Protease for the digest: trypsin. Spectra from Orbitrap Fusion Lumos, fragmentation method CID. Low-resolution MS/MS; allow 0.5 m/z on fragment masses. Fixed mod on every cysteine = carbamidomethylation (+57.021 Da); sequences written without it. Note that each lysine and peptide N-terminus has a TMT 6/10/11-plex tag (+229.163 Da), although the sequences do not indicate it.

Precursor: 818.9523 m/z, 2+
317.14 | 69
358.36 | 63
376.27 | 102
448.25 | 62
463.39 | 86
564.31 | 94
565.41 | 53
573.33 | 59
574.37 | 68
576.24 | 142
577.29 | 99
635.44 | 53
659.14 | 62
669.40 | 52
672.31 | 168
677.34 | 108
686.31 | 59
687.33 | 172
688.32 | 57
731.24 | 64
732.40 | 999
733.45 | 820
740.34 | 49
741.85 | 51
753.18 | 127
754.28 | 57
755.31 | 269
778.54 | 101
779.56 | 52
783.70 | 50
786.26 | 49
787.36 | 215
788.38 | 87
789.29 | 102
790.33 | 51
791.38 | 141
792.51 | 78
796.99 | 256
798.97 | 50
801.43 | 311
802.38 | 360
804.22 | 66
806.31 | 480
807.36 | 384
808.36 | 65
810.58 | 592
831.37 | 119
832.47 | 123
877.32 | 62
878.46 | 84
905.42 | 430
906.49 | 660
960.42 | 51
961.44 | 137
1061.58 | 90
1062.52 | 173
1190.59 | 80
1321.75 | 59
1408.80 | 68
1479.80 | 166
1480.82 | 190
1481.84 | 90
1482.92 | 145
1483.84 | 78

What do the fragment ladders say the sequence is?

The 2+ precursor at m/z 818.9523 corresponds to a neutral mass of 1635.890 Da.

y series | from C-terminus | start H2O + H+ (19.018):
y1 376.27: +357.25 = K(+229.16)
y2 463.39: +87.12 = S
y3 564.31: +100.92 = T
y4 635.44: +71.13 = A
y5 732.40: +96.96 = P
y6 831.37: +98.97 = V
y7 960.42: +129.05 = E
y8 1061.58: +101.16 = T
Remainder from the last y ion to MH+: 575.32 = a gap that may be C(+57.02) + W, after taking off the terminal +229.16 (this step gives no order)

With a proton (1.007) as the starting point, the b ladder from the N-terminus reads:
b1 317.14: +316.13 = S with the terminal +229.16
b2 448.25: +131.11 = M
b3 576.24: +127.99 = Q
b4 677.34: +101.10 = T
b5 806.31: +128.97 = E
b6 905.42: +99.11 = V

Record: peptide SMQTEVPATSK, matched; mass 1635.891 Da, calculated.

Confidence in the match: firm
Peak annotations:
732.40 y5
806.31 b5
905.42 b6
576.24 b3
831.37 y6
677.34 b4
376.27 y1
789.29 b5-NH3
564.31 y3
1061.58 y8
463.39 y2
317.14 b1
448.25 b2
635.44 y4
960.42 y7
790.33 b5-NH3 13C